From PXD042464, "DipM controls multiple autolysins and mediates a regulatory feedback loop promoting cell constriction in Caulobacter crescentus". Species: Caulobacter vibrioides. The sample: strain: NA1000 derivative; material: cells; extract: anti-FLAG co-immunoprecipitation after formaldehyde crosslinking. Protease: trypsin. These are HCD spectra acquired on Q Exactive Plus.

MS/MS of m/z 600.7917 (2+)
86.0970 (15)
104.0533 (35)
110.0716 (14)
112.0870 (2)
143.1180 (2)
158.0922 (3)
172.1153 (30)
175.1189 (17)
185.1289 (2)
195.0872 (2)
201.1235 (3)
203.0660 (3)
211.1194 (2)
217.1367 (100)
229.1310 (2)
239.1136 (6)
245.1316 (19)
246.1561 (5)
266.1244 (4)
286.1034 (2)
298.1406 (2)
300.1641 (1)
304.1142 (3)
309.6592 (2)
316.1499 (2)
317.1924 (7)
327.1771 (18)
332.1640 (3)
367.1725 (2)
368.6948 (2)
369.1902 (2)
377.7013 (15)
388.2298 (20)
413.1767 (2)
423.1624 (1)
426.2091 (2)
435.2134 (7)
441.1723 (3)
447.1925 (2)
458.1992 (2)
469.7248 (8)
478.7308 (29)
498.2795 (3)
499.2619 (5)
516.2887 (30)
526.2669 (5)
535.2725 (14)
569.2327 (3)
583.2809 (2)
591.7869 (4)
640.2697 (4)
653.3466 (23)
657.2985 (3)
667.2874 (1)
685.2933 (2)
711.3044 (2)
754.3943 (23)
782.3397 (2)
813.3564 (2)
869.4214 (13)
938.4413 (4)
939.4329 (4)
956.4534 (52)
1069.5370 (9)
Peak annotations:
- 86.0970: immonium L/I
- 104.0533: immonium M
- 110.0716: immonium H
- 112.0870: immonium R-NH3
- 158.0922: y1-NH3
- 175.1189: y1
- 201.1235: internal LS
- 203.0660: internal SD
- 211.1194: internal TH-CO
- 217.1367: a2
- 229.1310: y2-NH3
- 239.1136: internal TH
- 245.1316: b2
- 246.1561: y2
- 266.1244: internal HQ
- 286.1034: internal SDT-H2O
- 298.1406: internal LSD-H2O
- 300.1641: y3-NH3
- 304.1142: internal SDT
- 316.1499: internal LSD
- 317.1924: y3
- 327.1771: y6++
- 332.1640: b3
- 367.1725: internal THQ
- 368.6948: y7-H2O++
- 369.1902: y7-NH3++
- 377.7013: y7++
- 388.2298: y4
- 426.2091: y8-H2O++
- 435.2134: y8++
- 441.1723: internal SDTH
- 447.1925: b4
- 469.7248: y9-H2O++
- 478.7308: y9++
- 499.2619: y5-NH3
- 516.2887: y5
- 526.2669: y10-H2O++
- 535.2725: y10++
- 591.7869: prec-H2O++
- 653.3466: y6
- 657.2985: a6
- 667.2874: b6-H2O
- 685.2933: b6
- 754.3943: y7
- 813.3564: b7
- 869.4214: y8
- 938.4413: y9-H2O
- 939.4329: y9-NH3
- 956.4534: y9
- 1069.5370: y10
Rank 1: MLSDTHQAAAR
Probability: 99%
PTMs: none
Mass error: -2.4 ppm
Intensity explained: 91%
Bonds covered: 10 of 10
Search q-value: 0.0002
Protein: Soluble lytic murein transglycosylase SdpA (sdpA, A0A0H3C7P1)
Position in protein: 228-238
Cleavage: one end was not made by the enzyme
Residues whose order the peaks leave open: none